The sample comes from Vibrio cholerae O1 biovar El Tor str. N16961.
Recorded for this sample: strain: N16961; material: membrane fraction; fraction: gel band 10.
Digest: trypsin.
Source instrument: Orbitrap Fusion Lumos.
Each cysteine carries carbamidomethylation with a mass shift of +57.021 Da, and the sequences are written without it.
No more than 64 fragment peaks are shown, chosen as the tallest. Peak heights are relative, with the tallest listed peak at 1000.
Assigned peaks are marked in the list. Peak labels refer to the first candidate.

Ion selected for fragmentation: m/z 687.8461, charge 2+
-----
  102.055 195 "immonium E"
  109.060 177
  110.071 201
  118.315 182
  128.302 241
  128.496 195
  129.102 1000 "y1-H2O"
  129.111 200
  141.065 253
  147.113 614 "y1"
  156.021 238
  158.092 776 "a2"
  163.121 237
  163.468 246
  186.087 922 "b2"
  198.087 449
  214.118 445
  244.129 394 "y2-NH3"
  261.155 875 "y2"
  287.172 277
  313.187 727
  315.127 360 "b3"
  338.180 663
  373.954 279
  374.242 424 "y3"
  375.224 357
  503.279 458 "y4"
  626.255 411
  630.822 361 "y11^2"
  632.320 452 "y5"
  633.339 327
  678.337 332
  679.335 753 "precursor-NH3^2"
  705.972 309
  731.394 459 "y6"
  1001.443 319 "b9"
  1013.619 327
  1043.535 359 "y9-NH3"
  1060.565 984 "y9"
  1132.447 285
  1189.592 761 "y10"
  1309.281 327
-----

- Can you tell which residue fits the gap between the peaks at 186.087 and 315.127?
  The gap is 129.040, which matches glutamate (E), residue mass 129.043.

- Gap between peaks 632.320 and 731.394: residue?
  Spacing 99.074 -> valine (V), residue mass 99.068.

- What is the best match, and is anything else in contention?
  NAESNKVEELNK [0.99]

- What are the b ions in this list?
  b2, b3 and b9.

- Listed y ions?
  y1, y2, y3, y4, y5, y6, y9, y10 and y11.